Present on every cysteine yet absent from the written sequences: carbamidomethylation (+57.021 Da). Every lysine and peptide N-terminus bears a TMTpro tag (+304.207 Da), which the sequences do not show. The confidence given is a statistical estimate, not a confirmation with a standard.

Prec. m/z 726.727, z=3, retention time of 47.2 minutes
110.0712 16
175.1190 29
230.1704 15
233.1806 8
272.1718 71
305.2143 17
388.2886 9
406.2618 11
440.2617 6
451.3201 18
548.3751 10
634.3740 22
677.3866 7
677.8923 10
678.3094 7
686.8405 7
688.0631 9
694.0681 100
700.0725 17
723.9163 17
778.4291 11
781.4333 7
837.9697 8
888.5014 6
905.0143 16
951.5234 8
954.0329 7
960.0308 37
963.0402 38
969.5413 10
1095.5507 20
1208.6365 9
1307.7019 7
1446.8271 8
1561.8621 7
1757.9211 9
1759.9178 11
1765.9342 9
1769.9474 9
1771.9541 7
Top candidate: TLDSGTSEIVKS(ph)PR
Reliability: confident
Molecular formula: C78[13C]14H159N20[15N]4O33P
Share of listed intensity explained: 55%
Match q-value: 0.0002
Protein: ESF1 homolog (ESF1, Q9H501)
Residues: 187-200
Protein's organism: Homo sapiens
Stretches of unproven order: L2-D3, S4-G5, T6-E8, K11-S12
Annotated peaks: y(1) = 175.12, y(2) = 272.17, cleaved tag = 305.21, b(1) = 406.26, b(3) = 634.37, prec-98^3+ = 694.07, y(11)-98^2+ = 723.92, b(5) = 778.43, y(12)-98^2+ = 781.43, y(13)-98^2+ = 837.97, b(12)-98^2+ = 905.01, b(8) = 1095.55, b(9) = 1208.64, b(10) = 1307.70, y(11)-98 = 1446.83, y(12)-98 = 1561.86

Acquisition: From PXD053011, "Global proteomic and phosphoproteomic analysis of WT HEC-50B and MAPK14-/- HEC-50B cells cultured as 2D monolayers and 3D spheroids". Sample from Homo sapiens. Recorded for this sample: strain: HEC-50B; material: cells; time: 12 days culture; extract: phosphopeptides (Fe-NTA enrichment); mixed conditions: wild type and MAPK14 knockout, 2D monolayer and 3D spheroid; fraction: 1. Proteolysis: trypsin. The fragmentation method was HCD, and the measurements were made on Orbitrap Exploris 480.